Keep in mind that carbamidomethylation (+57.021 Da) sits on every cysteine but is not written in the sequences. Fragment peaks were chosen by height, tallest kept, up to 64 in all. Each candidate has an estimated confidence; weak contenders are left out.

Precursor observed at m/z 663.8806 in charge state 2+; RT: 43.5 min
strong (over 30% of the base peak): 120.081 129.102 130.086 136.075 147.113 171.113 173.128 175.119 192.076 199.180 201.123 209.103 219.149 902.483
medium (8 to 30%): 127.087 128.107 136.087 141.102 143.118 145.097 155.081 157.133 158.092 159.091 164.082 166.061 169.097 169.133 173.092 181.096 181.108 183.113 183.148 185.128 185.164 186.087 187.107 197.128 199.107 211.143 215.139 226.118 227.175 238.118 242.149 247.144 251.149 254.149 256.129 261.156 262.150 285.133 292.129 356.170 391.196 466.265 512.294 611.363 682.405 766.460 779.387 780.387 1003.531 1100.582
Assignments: immonium Y = 136.075, y1 = 175.119, a2 = 199.180, y8 = 902.483, y4 = 512.294, y10 = 1100.582, y2 = 262.150, internal GYAV = 391.196, y9 = 1003.531, internal PTG-H2O = 238.118, y6 = 682.405, b2 = 227.175, y5 = 611.363, internal PTG = 256.129, y1-NH3 = 158.092, internal GYA = 292.129
Putative IDs:
1. ILPTGYAVHISR	very high, 99%
Molecular formula: C61H99N17O16
Intensity explained: 27%
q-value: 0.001

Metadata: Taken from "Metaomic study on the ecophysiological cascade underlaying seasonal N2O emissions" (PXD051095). Bead-beating in TEAB/NaDOC/B-PER, TCA precipitation, urea, DTT/IAA, trypsin digestion, HLB SPE; nanoLC C18 150-min gradient on Q Exactive Plus, DDA top10 HCD. Conditions of this sample: organism: wastewater treatment plant microbial community; extract: total protein, tryptic peptides. Digestion protease: trypsin. Run on Q Exactive Plus, fragmented with HCD.